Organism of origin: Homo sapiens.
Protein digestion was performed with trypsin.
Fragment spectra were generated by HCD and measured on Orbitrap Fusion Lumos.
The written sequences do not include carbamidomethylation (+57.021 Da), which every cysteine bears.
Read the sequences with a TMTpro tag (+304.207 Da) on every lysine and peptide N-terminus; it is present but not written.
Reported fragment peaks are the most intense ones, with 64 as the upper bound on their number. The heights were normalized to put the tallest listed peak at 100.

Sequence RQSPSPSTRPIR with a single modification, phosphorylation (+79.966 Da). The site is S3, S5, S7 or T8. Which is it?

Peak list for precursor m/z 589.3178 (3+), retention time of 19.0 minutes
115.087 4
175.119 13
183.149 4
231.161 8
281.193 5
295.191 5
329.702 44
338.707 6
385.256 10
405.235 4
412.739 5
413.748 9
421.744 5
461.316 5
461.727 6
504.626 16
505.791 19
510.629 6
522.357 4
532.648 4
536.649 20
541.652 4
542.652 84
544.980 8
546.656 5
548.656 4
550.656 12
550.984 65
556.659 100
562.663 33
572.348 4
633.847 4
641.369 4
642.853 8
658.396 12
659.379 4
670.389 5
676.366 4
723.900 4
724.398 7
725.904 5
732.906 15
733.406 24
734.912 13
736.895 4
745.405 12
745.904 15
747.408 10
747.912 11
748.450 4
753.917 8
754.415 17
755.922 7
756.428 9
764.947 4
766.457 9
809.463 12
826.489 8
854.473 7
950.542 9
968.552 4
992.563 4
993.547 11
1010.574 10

The evidence from y9++ at 505.791 and y9+ at 1010.574 fits S3 and not S5. The signal assigned to y7++ at 413.748, y9++ at 505.791 and y9+ at 1010.574 is compatible with S3 and not with S7. Looking at y7++ at 413.748, y9++ at 505.791 and y9+ at 1010.574, the match is with S3, not with T8. The answer is S3, corresponding to RQS[Phospho]PSPSTRPIR.

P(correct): 99%
Assigned peaks: y1+ at 175.119 | b1++ at 231.161 | b2++ at 295.191 | b3-H3PO4++ at 329.702 | y3+ at 385.256 | y7-NH3++ at 405.235 | y7++ at 413.748 | b5-H3PO4++ at 421.744 | b1+ at 461.316 | b5-H2O++ at 461.727 | y9++ at 505.791 | parent-H3PO4+++ at 556.659 | b2-NH3+ at 572.348 | b3-H3PO4+ at 658.396 | y7-NH3+ at 809.463 | y7+ at 826.489 | y9-H2O+ at 992.563 | y9-NH3+ at 993.547 | y9+ at 1010.574